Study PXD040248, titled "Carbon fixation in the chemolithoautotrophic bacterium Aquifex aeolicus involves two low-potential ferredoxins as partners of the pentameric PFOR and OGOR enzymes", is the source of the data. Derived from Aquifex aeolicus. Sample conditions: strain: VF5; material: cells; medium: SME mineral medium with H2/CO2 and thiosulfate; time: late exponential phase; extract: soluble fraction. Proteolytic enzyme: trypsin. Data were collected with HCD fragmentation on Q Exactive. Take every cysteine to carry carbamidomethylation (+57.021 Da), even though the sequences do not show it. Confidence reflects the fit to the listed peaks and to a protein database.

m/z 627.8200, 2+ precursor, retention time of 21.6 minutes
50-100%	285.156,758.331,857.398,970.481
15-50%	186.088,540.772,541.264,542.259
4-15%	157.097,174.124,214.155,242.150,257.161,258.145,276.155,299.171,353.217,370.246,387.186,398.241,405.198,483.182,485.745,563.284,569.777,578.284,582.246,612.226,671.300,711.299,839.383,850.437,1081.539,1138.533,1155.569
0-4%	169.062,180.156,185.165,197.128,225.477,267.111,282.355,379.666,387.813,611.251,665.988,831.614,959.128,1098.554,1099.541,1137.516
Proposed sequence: VGQIVSEHEEK
Estimated probability: 99%
Precursor error: +0.2 ppm | Intensity explained: 87% | Cleavages seen: 9 of 10 | Protein match: 3-dehydroquinate synthase homolog (aq_1922, O67751) | Taxon: Aquifex aeolicus | Order not shown by the fragments: E10-K11
Assignments:
ion	m/z
b2	157.097
internal-GQ	186.088
internal-QI-CO	214.155
internal-QI	242.150
a3	257.161
y2-H2O	258.145
internal-EH	267.111
y2	276.155
b3	285.156
internal-GQI	299.171
a4	370.246
y6^2	379.666
y3-H2O	387.186
b4	398.241
y3	405.198
internal-SEHE	483.182
y8^2	485.745
y9-H2O^2	540.772
y9-NH3^2	541.264
y4	542.259
y10-NH3^2	569.777
y10^2	578.284
y5	671.300
y6	758.331
y7-H2O	839.383
b8	850.437
y7	857.398
y8	970.481
y9	1098.554
y10-NH3	1138.533
y10	1155.569